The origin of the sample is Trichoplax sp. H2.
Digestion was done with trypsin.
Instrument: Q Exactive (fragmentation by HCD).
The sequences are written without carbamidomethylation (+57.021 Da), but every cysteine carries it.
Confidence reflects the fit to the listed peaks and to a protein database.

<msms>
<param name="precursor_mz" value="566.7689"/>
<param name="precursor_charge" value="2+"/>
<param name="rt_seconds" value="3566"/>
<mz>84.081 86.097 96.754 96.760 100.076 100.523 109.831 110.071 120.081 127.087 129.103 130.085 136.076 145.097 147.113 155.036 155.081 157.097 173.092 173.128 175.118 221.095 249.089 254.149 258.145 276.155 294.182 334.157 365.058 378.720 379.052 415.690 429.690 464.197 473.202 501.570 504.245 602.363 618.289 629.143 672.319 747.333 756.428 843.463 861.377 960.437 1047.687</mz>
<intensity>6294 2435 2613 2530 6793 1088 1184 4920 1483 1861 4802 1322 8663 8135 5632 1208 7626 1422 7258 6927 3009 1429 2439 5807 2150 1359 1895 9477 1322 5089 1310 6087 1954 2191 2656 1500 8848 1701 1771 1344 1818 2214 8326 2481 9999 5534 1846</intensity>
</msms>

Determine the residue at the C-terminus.
Lysine (K).

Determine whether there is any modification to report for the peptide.
None to report.

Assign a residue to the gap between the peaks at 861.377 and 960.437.
The spacing of 99.060 matches valine (V), whose residue mass is 99.068.

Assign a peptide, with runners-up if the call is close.
1) ATVNENPMEK, probability 99%

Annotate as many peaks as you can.
y7 = 861.377, y4 = 504.245, a2 = 145.097, b2-H2O = 155.081, b2 = 173.092, immonium K-NH3 = 84.081, b3-H2O = 254.149, y1 = 147.113, y8 = 960.437, y1-H2O = 129.103, y6 = 747.333, y2-H2O = 258.145, y5 = 618.289, y2 = 276.155, y1-NH3 = 130.085